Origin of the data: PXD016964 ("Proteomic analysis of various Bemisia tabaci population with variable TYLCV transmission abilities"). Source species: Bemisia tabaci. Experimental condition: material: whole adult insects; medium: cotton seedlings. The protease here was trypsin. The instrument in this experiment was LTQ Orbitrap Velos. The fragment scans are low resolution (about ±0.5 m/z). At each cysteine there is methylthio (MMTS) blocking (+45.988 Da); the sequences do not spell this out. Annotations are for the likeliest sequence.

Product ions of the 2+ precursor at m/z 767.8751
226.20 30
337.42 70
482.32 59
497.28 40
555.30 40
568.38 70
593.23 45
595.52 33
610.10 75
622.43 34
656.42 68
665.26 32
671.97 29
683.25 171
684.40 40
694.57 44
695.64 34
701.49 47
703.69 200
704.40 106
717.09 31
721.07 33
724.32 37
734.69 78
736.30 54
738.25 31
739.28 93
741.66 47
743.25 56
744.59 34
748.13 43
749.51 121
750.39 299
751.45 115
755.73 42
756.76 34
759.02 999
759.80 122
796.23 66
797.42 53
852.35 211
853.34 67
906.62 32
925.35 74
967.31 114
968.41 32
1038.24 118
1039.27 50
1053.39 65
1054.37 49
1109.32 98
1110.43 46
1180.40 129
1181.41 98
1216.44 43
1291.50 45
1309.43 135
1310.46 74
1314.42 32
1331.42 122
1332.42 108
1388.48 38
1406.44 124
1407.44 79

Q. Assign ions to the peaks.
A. y5 = 610.10 | y6 +E = 739.28 | y7 +I = 852.35 | y8 +D = 967.31 | y9 +A = 1038.24 | y10 +A = 1109.32 | y10^2 = 555.30 | y11 +A = 1180.40 | y12 +E = 1309.43 | y13 +P = 1406.44 | y13^2 = 703.69 | b2 +KP = 226.20 | b5 +EAA = 497.28 | b7 +AD = 683.25 | b8 +I = 796.23 | b9 +E = 925.35 | b10 +Q = 1053.39 | b11 +Y = 1216.44 | b12 +D = 1331.42 | y5-17 = 593.23 | y12-18 = 1291.50 | b7-18 = 665.26 | b12-17 = 1314.42 | p-18^2 = 759.02 | b7 M+1 = 684.40 | y7 M+1 = 853.34 | y8 M+1 = 968.41 | y9 M+1 = 1039.27 | b10 M+1 = 1054.37 | y10 M+1 = 1110.43 | y11 M+1 = 1181.41 | y12 M+1 = 1310.46 | b12 M+1 = 1332.42 | y13 M+1 = 1407.44

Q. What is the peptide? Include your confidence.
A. {"KPEAAADIEQYDGK": 0.99}

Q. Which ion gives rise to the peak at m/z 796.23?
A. m/z 796.23 = b8; the first 8 residues (KPEAAADI), charge 1+.